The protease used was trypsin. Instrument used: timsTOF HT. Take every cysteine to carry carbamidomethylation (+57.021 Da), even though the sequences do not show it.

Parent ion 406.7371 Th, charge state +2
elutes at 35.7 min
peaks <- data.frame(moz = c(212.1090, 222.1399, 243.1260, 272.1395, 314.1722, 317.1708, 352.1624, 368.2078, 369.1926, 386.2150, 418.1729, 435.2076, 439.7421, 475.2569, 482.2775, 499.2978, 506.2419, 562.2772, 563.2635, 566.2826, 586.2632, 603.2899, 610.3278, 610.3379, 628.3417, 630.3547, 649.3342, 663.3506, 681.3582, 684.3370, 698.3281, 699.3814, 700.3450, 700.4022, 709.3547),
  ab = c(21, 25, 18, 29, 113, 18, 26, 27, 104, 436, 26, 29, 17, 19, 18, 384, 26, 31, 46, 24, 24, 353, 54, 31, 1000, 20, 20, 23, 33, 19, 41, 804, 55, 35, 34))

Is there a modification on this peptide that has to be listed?
No modifications to list.

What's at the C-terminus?
Arginine, i.e. R.

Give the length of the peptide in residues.
A total of 7 residues.

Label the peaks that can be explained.
272.1395 is y2-NH3, 314.1722 is b3, 369.1926 is y3-NH3, 386.2150 is y3, 482.2775 is y4-NH3, 499.2978 is y4, 610.3278 is y5-H2O, 628.3417 is y5, 681.3582 is y6-H2O, 699.3814 is y6

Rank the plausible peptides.
LAEIPNR (confidence 0.98)

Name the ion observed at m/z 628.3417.
Ion: y5. m/z: 628.3417. Corresponds to the last 5 residues (EIPNR), charge 1+.

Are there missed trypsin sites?
Zero.

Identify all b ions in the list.
b3.